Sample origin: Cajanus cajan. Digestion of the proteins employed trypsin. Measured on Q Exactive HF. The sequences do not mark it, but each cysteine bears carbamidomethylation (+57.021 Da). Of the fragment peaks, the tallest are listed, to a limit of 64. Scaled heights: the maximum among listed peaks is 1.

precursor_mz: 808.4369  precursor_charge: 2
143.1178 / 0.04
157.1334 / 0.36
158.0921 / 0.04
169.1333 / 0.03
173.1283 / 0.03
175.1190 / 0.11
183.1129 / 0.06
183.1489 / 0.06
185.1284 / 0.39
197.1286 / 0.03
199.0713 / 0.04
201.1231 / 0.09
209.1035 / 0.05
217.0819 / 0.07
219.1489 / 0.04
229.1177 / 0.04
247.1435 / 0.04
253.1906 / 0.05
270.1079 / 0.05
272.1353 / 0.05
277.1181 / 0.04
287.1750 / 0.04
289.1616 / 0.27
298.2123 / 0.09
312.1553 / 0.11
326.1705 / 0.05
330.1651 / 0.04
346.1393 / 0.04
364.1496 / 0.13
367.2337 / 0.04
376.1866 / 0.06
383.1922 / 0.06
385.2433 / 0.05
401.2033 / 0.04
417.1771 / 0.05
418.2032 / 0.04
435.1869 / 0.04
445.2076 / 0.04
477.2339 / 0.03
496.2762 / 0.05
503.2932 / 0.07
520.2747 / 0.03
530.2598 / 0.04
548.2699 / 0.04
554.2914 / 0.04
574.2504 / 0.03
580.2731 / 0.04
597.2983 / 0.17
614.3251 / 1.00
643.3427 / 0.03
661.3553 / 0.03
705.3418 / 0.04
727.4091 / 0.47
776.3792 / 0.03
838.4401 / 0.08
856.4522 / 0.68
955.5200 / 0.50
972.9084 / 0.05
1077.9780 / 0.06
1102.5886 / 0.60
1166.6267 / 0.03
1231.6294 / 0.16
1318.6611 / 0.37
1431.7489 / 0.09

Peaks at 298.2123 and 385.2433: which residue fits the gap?
The spacing comes out at 87.0310. That corresponds to serine (S), residue mass 87.0320.

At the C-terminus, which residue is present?
Arginine (R)

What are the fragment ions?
[(175.1190, "y(1) +R"), (289.1616, "y(2) +N"), (418.2032, "y(3) +E"), (614.3251, "y(5) +PV"), (727.4091, "y(6) +I"), (856.4522, "y(7) +E"), (955.5200, "y(8) +V"), (1102.5886, "y(9) +F"), (1231.6294, "y(10) +E"), (1318.6611, "y(11) +S"), (1431.7489, "y(12) +L"), (185.1284, "b(2) +AI"), (298.2123, "b(3) +L"), (385.2433, "b(4) +S"), (661.3553, "b(6) +EF"), (158.0921, "y(1)-NH3"), (272.1353, "y(2)-NH3"), (597.2983, "y(5)-NH3"), (838.4401, "y(7)-H2O"), (367.2337, "b(4)-H2O"), (496.2762, "b(5)-H2O"), (643.3427, "b(6)-H2O"), (157.1334, "a(2)"), (169.1333, "internal-PV-CO"), (173.1283, "internal-LS-CO"), (183.1129, "internal-LS-H2O"), (197.1286, "internal-PV"), (199.0713, "internal-SE-H2O"), (201.1231, "internal-LS"), (217.0819, "internal-SE"), (219.1489, "internal-FV-CO"), (229.1177, "internal-VE"), (247.1435, "internal-FV"), (277.1181, "internal-EF"), (312.1553, "internal-LSE-H2O"), (326.1705, "internal-PVE"), (330.1651, "internal-LSE"), (346.1393, "internal-SEF-H2O"), (364.1496, "internal-SEF"), (376.1866, "internal-EFV"), (477.2339, "internal-LSEF")]

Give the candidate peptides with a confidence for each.
AILSEFVEIPVENR
Assignment confidence: 99%

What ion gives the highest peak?
The ion y(5) gives the peak at m/z 614.3251; it corresponds to the last 5 residues (PVENR), charge 1+.